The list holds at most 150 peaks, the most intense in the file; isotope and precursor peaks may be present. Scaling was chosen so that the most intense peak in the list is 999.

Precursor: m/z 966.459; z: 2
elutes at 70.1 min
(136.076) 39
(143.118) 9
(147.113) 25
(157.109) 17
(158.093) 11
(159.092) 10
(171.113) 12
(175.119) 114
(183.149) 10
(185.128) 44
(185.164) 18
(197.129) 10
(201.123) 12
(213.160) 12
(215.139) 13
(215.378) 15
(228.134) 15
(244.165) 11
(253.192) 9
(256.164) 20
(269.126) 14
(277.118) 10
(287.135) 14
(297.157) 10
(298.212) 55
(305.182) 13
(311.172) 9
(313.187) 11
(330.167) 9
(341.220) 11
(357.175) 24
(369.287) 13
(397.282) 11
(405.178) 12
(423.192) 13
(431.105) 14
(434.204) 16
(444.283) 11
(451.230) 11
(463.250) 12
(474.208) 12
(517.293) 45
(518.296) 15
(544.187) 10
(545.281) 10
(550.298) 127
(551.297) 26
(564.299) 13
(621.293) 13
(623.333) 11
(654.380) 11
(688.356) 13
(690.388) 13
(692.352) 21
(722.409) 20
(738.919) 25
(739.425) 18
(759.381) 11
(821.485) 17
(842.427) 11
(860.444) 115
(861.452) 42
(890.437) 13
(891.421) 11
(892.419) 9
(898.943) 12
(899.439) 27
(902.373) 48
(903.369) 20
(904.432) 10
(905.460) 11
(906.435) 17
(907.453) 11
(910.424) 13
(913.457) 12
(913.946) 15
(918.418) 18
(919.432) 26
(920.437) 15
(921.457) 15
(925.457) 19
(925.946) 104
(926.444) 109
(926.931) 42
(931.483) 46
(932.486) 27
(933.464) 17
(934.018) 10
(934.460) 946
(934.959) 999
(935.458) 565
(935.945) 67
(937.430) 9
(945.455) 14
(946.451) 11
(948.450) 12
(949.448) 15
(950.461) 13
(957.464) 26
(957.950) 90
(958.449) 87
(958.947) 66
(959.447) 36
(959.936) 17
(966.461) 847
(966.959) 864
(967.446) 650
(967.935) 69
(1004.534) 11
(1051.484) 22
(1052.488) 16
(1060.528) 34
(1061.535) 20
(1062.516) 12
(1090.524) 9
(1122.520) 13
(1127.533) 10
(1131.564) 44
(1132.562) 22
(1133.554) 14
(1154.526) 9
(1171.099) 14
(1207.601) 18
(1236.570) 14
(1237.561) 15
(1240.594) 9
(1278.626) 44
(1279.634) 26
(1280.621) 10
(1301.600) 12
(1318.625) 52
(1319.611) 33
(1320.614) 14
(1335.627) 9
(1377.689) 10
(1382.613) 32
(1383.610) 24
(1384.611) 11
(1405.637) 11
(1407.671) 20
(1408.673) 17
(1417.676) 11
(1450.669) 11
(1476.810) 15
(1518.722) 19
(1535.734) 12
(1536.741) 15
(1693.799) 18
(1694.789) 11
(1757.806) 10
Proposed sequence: RGMSIM[Oxidation]NSFINDVFER (prob. 0.40) / RGM[Oxidation]SIMNSFINDVFER (prob. 0.20) / something unlisted (prob. 0.40)
The fragments leave the site open.
Observed mass: 1930.903 Da
Annotated peaks under the best match:
* 175.119 = y1
* 451.230 = y3
* 550.298 = y4
* 1240.594 = y10
* 545.281 = b5
* 1382.613 = b12
* 1757.806 = b15
* 157.109 = y1-18
* 158.093 = y1-17
* 287.135 = y2-17
* 434.204 = y3-17
* 1318.625 = b12-64
* 1693.799 = b15-64
* 517.293 = a5
* 934.460 = precursor-64^2
* 957.464 = precursor-18^2
* 957.950 = precursor-17^2
* 966.461 = precursor^2
* 518.296 = a5 M+1
* 551.297 = y4 M+1
* 934.959 = precursor-64^2 M+1
* 935.458 = precursor-64^2 M+2
* 958.449 = precursor-17^2 M+1
* 958.947 = precursor-17^2 M+2
* 959.447 = precursor-17^2 M+3
* 966.959 = precursor^2 M+1
* 1383.610 = b12 M+1
* 1384.611 = b12 M+2
* 1694.789 = b15-64 M+1

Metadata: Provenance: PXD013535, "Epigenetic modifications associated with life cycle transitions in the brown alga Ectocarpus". Sample from Ectocarpus siliculosus. Sample details: strain: Ec32; material: histones from isolated nuclei; extract: acid-extracted histones, SDS-PAGE gel band, protease digest. Digestion: trypsin. Tandem mass spectra were obtained on Q Exactive HF-X by means of HCD fragmentation.